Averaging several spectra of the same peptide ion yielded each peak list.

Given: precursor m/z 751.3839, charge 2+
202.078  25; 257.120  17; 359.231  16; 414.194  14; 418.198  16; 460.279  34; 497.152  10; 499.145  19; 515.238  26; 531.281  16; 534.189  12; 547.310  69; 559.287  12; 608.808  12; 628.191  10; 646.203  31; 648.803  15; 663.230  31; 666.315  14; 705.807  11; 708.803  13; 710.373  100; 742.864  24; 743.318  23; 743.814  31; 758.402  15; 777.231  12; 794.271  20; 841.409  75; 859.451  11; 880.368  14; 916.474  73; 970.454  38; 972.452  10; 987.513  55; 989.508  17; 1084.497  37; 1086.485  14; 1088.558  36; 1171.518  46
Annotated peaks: y(4) at 418.20, y(5) at 531.28, y(7) at 758.40, y(8) at 859.45, y(9) at 916.47, y(10) at 987.51, y(11) at 1088.56, y(12)²⁺ at 608.81, y(13)²⁺ at 666.32, b(4) at 414.19, b(5) at 515.24, parent-NH3²⁺ at 742.86
Top candidate: AVDQTAGTNLLDGAR [very high]
Modified residues: none | Share of listed intensity explained: 29% | Cleavages seen: 9 of 14

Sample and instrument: The origin of the sample is Zea mays. MS/MS fragmentation: CID.